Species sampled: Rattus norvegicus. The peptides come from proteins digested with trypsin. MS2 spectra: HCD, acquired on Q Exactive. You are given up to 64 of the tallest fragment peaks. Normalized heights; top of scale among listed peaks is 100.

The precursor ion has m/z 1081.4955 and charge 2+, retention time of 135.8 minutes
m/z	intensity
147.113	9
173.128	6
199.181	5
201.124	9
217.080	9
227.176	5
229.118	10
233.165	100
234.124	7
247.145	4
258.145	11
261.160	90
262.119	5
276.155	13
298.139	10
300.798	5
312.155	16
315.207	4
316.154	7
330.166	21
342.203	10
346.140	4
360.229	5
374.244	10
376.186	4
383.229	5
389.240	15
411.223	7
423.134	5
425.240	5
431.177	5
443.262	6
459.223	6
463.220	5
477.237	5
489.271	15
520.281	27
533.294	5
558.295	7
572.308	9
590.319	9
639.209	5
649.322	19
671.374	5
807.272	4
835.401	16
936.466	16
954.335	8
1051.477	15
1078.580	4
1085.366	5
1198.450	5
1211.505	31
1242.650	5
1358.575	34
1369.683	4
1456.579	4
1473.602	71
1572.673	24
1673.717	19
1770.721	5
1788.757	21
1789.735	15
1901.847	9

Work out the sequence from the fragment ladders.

The precursor's neutral mass is 2160.976 Da, given m/z 1081.4955 and charge 2+.

y ions: C-terminus first, starting mass water plus a proton (19.018):
y1 147.113: +128.095 = K
y2 276.155: +129.042 = E
y3 389.240: +113.085 = L/I
y4 520.281: +131.041 = M
y5 649.322: +129.041 = E
y6 835.401: +186.079 = W
y8 1051.477: +216.076 = possibly D + T, or E + S (order not shown)
y9 1211.505: +160.028 = C(+57.02)
y10 1358.575: +147.070 = F
y11 1473.602: +115.027 = D
y12 1572.673: +99.071 = V
y13 1673.717: +101.044 = T
y14 1788.757: +115.040 = D
y15 1901.847: +113.090 = L/I
Difference between MH+ and the last y ion: 260.14 = possibly F + L/I, or L/I + M(+15.99) (order not shown)

In the b series, reading runs from the N-terminus and begins at a proton (1.007):
b2 261.160: +260.153 = possibly F + L/I (order not shown)
b3 374.244: +113.084 = L/I
b4 489.271: +115.027 = D
b5 590.319: +101.048 = T

Partial sequence: {260.153}LDTVDFC(+57.02){216.076}WEMLEK. L = Leu or Ile.

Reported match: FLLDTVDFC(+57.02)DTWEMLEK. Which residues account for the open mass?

FL accounts for the 260.153 gap (calc. 260.152).
DT accounts for the 216.076 gap (calc. 216.075).
Peptide mass: 2160.975 Da (calculated).

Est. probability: 99%
Annotated peaks:
147.11 → y1
276.16 → y2
389.24 → y3
520.28 → y4
649.32 → y5
835.40 → y6
1051.48 → y8
1211.51 → y9
1358.58 → y10
1473.60 → y11
1572.67 → y12
1673.72 → y13
1788.76 → y14
1901.85 → y15
261.16 → b2
374.24 → b3
489.27 → b4
590.32 → b5
258.15 → y2-H2O
1456.58 → y11-NH3
1770.72 → y14-H2O
572.31 → b5-H2O
671.37 → b6-H2O
233.17 → a2
173.13 → int(TV-CO)
199.18 → int(LL-CO)
201.12 → int(TV)
227.18 → int(LL)
229.12 → int(LD)
312.16 → int(LDT-H2O)
330.17 → int(LDT)
342.20 → int(LLD)
423.13 → int(DFC(+57.02))
431.18 → int(DTVD)
463.22 → int(TVDF)